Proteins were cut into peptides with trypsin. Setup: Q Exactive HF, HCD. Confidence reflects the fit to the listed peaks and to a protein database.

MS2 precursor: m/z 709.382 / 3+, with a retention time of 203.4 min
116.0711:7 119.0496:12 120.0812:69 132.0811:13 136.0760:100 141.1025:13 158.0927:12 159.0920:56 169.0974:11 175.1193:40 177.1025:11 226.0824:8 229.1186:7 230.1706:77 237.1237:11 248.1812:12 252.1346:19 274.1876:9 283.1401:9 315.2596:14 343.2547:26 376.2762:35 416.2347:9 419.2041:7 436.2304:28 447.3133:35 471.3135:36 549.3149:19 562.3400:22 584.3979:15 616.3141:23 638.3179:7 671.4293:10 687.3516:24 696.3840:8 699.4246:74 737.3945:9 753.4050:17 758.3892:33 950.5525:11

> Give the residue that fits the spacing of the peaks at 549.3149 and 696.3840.
A residue mass of 147.0684, that of phenylalanine (F), matches the observed gap of 147.0691.

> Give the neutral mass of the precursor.
2125.124 Da, calculated as (m/z − 1.00728) × 3.

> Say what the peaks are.
y1+: 175.1193
y4+: 436.2304
y5+: 549.3149
y6+: 696.3840
y7+: 753.4050
b1+: 343.2547
b2+: 471.3135
b3+: 584.3979
b4+: 699.4246
y1-NH3+: 158.0927
y4-NH3+: 419.2041
b7-H2O+: 950.5525
a1+: 315.2596
a4+: 671.4293
int PA-CO: 141.1025
int PA: 169.0974
int LD: 229.1186
immonium F: 120.0812
immonium Y: 136.0760
intact tag: 230.1706

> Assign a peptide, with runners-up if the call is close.
[TMT6plex]-IQLDPATYNQGFIGGFR
Certainty: 99%